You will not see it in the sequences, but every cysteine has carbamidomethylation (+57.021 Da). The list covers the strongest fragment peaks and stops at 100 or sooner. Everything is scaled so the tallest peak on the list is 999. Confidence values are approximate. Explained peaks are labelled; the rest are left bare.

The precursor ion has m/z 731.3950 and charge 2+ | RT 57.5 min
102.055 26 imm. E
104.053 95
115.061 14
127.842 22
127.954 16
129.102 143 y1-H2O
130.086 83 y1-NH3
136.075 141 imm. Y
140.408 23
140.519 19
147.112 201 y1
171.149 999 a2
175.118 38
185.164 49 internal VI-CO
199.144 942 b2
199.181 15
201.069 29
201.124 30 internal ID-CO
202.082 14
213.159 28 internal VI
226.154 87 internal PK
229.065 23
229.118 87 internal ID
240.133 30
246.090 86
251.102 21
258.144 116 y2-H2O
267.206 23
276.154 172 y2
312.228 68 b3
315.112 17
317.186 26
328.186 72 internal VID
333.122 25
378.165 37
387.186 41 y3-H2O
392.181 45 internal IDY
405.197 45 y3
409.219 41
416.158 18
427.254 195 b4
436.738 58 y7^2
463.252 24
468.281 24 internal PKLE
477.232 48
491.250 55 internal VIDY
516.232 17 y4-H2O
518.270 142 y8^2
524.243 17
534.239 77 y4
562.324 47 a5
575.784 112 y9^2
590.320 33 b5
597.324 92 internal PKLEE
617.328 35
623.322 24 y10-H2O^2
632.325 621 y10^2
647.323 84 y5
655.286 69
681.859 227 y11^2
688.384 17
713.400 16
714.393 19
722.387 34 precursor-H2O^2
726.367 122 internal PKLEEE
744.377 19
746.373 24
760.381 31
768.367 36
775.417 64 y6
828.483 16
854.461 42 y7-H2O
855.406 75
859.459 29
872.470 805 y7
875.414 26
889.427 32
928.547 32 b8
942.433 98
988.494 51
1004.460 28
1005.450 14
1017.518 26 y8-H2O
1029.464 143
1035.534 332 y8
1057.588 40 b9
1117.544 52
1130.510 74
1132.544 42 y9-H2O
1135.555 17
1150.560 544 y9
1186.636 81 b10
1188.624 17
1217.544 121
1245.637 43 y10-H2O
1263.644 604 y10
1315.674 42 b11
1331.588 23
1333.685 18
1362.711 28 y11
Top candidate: VVIDYPKLEEEK
Confidence: 50%
Could also be: VVIDYPKIEEEK, 50%

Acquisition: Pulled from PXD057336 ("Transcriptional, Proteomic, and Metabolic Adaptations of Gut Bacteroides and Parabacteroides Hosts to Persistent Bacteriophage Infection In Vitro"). The digesting enzyme was trypsin. The instrument was Orbitrap Exploris 480, and the fragmentation method was HCD.